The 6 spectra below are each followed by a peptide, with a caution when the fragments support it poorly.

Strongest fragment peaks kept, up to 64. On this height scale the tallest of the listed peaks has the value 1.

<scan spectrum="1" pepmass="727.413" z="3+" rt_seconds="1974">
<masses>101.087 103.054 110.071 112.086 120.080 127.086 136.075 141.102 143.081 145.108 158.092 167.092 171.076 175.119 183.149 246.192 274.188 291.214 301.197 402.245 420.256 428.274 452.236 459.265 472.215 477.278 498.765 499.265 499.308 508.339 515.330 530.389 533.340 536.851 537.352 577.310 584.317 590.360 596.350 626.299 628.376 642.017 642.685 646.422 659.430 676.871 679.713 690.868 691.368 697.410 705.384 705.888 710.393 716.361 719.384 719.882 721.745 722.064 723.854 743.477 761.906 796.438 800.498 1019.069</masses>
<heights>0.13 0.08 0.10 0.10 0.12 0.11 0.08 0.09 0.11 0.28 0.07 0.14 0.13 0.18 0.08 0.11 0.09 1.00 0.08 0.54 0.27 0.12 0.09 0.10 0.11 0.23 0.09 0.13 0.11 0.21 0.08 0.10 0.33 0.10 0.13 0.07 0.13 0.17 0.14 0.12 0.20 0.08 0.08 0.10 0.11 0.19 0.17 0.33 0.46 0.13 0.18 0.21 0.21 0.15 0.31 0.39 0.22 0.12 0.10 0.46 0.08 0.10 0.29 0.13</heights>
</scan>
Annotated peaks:
* 291.21 = y1 +K[iTRAQ4plex]
* 420.26 = y2 +E
* 533.34 = y3 +L
* 646.42 = y4 +L
* 743.48 = y5 +P
* 508.34 = y6^2 +K[iTRAQ4plex]
* 530.39 = b2 +[iTRAQ4plex]-LK[iTRAQ4plex]
* 659.43 = b3 +E
* 719.38 = b7^2
* 274.19 = y1-NH3
* 402.25 = y2-H2O
* 515.33 = y3-H2O
* 145.11 = whole tag
* 719.88 = b7^2 M+1
Likeliest peptide: [iTRAQ4plex]-LK[iTRAQ4plex]EC[Carbamidomethyl]C[Carbamidomethyl]E[Carbamidomethyl]K[iTRAQ4plex]PLLEK[iTRAQ4plex] 60%; else [iTRAQ4plex]-LK[iTRAQ4plex]EC[Carbamidomethyl]C[Carbamidomethyl]EK[iTRAQ4plex]PLLE[Carbamidomethyl]K[iTRAQ4plex] 5%

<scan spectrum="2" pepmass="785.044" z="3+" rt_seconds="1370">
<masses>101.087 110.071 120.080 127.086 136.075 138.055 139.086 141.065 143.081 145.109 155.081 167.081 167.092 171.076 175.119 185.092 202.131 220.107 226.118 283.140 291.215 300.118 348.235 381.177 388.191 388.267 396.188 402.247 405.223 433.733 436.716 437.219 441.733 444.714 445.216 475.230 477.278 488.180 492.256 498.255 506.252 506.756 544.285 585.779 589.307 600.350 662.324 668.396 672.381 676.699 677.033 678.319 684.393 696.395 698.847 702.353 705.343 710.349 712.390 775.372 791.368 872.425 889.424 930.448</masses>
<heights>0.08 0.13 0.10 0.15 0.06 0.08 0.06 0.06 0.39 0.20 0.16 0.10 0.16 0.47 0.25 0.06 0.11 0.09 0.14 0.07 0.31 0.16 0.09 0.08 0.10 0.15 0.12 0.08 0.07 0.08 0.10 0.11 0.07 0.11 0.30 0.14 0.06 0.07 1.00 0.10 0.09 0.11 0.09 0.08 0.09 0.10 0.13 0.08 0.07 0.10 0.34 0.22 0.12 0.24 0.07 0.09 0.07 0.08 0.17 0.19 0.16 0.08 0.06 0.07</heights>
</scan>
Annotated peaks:
* 175.12 = y1 +R
* 492.26 = y4 +P[Oxidation]GF
* 678.32 = y6 +GE
* 775.37 = y7 +P
* 388.19 = y7^2
* 872.43 = y8 +P
* 436.72 = y8^2
* 696.40 = b6
* 405.22 = b7^2 +P[Oxidation]
* 433.73 = b8^2 +G
* 498.26 = b9^2 +E
* 475.23 = y4-NH3
* 668.40 = a6
* 283.14 = int GPQ
* 300.12 = int P[Oxidation]GE
* 381.18 = int PPGE
* 120.08 = imm(F)
* 145.11 = whole tag
* 437.22 = y8^2 M+1
Likeliest peptide: [iTRAQ4plex]-RGPP[Oxidation]GAP[Oxidation]GEM[Oxidation]GPQGPPGEP[Oxidation]GFR 10%; else [iTRAQ4plex]-RGPP[Oxidation]GAP[Oxidation]GEMGP[Oxidation]QGPPGEP[Oxidation]GFR 10%; else [iTRAQ4plex]-RGPP[Oxidation]GAP[Oxidation]GEMGPQGPP[Oxidation]GEP[Oxidation]GFR 10%

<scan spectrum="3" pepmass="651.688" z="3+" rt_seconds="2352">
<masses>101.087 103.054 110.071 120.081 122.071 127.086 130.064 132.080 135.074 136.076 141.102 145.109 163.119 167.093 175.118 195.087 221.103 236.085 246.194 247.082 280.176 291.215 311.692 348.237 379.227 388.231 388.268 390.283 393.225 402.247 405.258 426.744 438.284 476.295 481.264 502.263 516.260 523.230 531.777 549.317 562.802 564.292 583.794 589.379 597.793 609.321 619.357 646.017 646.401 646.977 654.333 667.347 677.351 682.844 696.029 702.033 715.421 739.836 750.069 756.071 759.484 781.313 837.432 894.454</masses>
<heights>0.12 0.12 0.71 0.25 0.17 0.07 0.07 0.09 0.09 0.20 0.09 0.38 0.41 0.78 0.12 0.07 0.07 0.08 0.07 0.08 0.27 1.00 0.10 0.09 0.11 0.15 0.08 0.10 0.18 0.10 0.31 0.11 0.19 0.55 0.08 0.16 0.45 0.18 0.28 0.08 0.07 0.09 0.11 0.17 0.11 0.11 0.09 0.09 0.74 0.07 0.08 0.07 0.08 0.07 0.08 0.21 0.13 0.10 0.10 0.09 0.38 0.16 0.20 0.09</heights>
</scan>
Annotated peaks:
* 291.22 = y1 +K[iTRAQ4plex]
* 405.26 = y2 +N
* 476.30 = y3 +A
* 589.38 = y4 +L
* 646.40 = y5 +G
* 759.48 = y6 +L
* 481.26 = b3 +[iTRAQ4plex]-HQA
* 609.32 = b4 +Q
* 837.43 = b6 +ID
* 516.26 = b7^2 +H[Carbamidomethyl]
* 597.79 = b8^2 +Y
* 654.33 = b9^2 +L
* 682.84 = b10^2 +G
* 388.23 = y2-NH3
* 646.02 = precursor-NH3^3
* 110.07 = imm(H)
* 136.08 = imm(Y)
* 145.11 = whole tag
Likeliest peptide: [iTRAQ4plex]-HQAQIDH[Carbamidomethyl]YLGLANK[iTRAQ4plex] 70%

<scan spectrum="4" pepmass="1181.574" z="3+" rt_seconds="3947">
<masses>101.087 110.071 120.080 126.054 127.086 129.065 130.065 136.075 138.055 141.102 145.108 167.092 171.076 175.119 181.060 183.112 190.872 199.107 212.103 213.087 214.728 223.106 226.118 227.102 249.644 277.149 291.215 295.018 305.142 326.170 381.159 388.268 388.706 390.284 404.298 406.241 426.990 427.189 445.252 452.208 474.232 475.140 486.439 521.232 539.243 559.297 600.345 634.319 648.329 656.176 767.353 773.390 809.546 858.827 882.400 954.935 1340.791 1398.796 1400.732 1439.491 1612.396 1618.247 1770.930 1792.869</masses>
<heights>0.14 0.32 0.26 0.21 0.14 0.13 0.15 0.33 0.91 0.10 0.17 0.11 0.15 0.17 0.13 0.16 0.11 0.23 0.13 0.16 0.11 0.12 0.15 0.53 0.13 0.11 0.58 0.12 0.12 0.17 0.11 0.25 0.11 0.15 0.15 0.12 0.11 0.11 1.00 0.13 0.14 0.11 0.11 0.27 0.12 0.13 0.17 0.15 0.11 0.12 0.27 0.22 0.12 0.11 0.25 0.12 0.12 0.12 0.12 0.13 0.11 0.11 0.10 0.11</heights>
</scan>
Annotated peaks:
* 175.12 = y1 +R
* 445.25 = y4 +GNV
* 773.39 = y8
* 305.14 = b1 +[iTRAQ4plex]-C[Carbamidomethyl]
* 452.21 = b2 +F
* 539.24 = b3 +S
* 767.35 = b5 +ID
* 521.23 = b3-H2O
* 634.32 = b4-H2O
* 277.15 = a1
* 212.10 = int PGG
* 326.17 = int PEV
* 110.07 = imm(H)
* 120.08 = imm(F)
* 136.08 = imm(Y)
* 145.11 = whole tag
Likeliest peptide: [iTRAQ4plex]-C[Carbamidomethyl]FSIDNPGYEPEVVAVHPGGDTVAIGGVDGNVR selected as M+1 50%; else [iTRAQ4plex]-C[Carbamidomethyl]FSIDN[Deamidated]PGYEPEVVAVHPGGDTVAIGGVDGNVR 5%

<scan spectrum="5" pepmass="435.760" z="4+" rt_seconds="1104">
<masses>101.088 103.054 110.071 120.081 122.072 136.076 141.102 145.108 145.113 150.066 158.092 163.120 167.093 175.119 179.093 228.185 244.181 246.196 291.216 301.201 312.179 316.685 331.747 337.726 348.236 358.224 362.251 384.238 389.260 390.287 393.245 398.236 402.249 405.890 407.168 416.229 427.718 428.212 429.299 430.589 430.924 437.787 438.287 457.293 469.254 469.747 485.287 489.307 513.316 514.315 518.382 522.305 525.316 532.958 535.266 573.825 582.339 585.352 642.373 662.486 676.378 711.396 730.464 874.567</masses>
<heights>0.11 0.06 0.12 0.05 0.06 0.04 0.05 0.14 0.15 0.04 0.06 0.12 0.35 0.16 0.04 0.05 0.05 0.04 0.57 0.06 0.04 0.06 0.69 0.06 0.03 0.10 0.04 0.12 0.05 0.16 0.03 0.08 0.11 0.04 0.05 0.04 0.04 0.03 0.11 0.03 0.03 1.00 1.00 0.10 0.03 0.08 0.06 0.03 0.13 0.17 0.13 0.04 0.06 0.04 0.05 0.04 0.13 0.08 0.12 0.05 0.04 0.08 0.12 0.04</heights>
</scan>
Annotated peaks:
* 291.22 = y1 +K[iTRAQ4plex]
* 390.29 = y2 +V
* 662.49 = y3 +K[iTRAQ4plex]
* 331.75 = y3^2
* 389.26 = y4^2 +N[Deamidated]
* 874.57 = y5 +P
* 437.79 = y5^2
* 244.18 = b1 +[iTRAQ4plex]-V
* 358.22 = b2 +N
* 457.29 = b3 +V
* 514.32 = b4 +G
* 585.35 = b5 +A
* 642.37 = b6 +G
* 711.40 = b7-H2O
* 429.30 = a3
* 485.29 = int PN[Deamidated]K[iTRAQ4plex]
* 110.07 = imm(H)
* 438.29 = y5^2 M+1
Likeliest peptide: [iTRAQ4plex]-VNVGAGSHPN[Deamidated]K[iTRAQ4plex]VK[iTRAQ4plex] 99%

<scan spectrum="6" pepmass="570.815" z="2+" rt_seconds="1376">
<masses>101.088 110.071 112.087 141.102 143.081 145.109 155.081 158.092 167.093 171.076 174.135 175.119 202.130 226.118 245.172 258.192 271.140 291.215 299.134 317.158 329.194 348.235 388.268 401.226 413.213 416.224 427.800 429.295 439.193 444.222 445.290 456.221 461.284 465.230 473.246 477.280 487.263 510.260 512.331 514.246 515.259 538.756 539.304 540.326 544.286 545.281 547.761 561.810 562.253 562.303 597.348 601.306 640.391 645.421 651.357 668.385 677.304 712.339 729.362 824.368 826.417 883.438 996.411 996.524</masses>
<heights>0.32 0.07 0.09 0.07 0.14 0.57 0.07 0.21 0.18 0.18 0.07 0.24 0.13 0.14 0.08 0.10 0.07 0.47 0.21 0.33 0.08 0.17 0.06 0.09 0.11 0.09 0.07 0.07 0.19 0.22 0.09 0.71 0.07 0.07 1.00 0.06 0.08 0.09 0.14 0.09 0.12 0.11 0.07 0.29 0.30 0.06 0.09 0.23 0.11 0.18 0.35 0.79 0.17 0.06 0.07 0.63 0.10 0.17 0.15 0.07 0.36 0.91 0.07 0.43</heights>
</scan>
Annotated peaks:
* 175.12 = y1 +R
* 473.25 = y4 +P[Oxidation]GQ
* 544.29 = y5 +A
* 601.31 = y6 +G
* 729.36 = y7 +Q
* 826.42 = y8 +P
* 883.44 = y9 +G
* 258.19 = b1 +[iTRAQ4plex]-L
* 540.33 = b4 +GPQ
* 597.35 = b5 +G
* 668.39 = b6 +A
* 158.09 = y1-NH3
* 456.22 = y4-NH3
* 712.34 = y7-NH3
* 651.36 = b6-NH3
* 512.33 = a4
* 640.39 = a6
* 561.81 = precursor-H2O^2
* 562.30 = precursor-NH3^2
* 143.08 = int P[Oxidation]G-CO
* 155.08 = int GP
* 171.08 = int P[Oxidation]G
* 226.12 = int PQ
* 299.13 = int P[Oxidation]GQ
* 112.09 = imm(R-NH3)
* 145.11 = whole tag
Likeliest peptide: [iTRAQ4plex]-LGPQGAP[Oxidation]GQR 70%

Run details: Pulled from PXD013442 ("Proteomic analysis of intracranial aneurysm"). The sample comes from Homo sapiens. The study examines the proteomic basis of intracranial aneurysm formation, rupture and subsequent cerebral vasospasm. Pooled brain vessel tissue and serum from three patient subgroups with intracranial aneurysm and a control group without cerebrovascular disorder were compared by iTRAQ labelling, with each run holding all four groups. The sample: material: brain vessel tissue; groups in itraq mix: control and three intracranial aneurysm subgroups (pooled). Enzyme used for proteolysis: trypsin. Recorded with HCD fragmentation (instrument: LTQ Orbitrap).